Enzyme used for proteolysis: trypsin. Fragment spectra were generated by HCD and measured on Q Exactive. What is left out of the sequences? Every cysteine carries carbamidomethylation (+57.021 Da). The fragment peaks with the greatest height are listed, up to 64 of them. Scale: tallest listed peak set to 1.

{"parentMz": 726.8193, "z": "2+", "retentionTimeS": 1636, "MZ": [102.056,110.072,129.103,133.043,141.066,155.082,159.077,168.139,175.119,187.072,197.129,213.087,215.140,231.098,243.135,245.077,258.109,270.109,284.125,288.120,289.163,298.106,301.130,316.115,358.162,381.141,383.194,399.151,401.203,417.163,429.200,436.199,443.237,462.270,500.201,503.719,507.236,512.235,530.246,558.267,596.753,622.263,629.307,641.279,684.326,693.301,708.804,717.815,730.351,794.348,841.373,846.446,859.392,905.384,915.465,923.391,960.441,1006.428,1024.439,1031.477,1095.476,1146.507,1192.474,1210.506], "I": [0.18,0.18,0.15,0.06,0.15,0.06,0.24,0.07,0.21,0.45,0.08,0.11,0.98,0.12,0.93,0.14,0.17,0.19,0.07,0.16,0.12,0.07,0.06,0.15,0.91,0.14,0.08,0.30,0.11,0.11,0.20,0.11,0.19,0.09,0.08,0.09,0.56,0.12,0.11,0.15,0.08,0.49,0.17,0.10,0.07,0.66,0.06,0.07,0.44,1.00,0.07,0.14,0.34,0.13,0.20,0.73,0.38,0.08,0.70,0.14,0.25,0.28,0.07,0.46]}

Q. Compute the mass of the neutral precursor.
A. It comes to 1451.624 Da, via (m/z − 1.00728) × 2.

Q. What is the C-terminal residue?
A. Arginine (R)

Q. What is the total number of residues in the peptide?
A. The peptide is 13 residues long.

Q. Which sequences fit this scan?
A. LEDATETADAM[Oxidation]NR
Probability correct: 99%
Next best: none

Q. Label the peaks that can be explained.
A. 102.056 [immonium E], 159.077 [int. DA-CO], 175.119 [y1], 187.072 [int. DA], 213.087 [int. TE-H2O], 215.140 [a2], 231.098 [int. TE], 243.135 [b2], 245.077 [int. ED], 258.109 [int. ADA], 270.109 [int. DAT-H2O], 288.120 [int. DAT], 289.163 [y2], 298.106 [int. EDA-H2O], 316.115 [int. EDA], 358.162 [b3], 401.203 [a4], 417.163 [int. EDAT], 429.200 [b4], 436.199 [y3], 443.237 [y4-CH4SO], 503.719 [y9-H2O^2+], 507.236 [y4], 512.235 [b5-H2O], 530.246 [b5], 558.267 [y5-CH4SO], 596.753 [y11-H2O^2+], 622.263 [y5], 629.307 [y6-CH4SO], 641.279 [b6-H2O], 693.301 [y6], 717.815 [prec-H2O^2+], 730.351 [y7-CH4SO], 794.348 [y7], 859.392 [y8-CH4SO], 905.384 [y8-H2O], 923.391 [y8], 960.441 [y9-CH4SO], 1006.428 [y9-H2O], 1024.439 [y9], 1031.477 [y10-CH4SO], 1095.476 [y10], 1146.507 [y11-CH4SO], 1210.506 [y11]

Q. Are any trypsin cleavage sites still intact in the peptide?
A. There are none.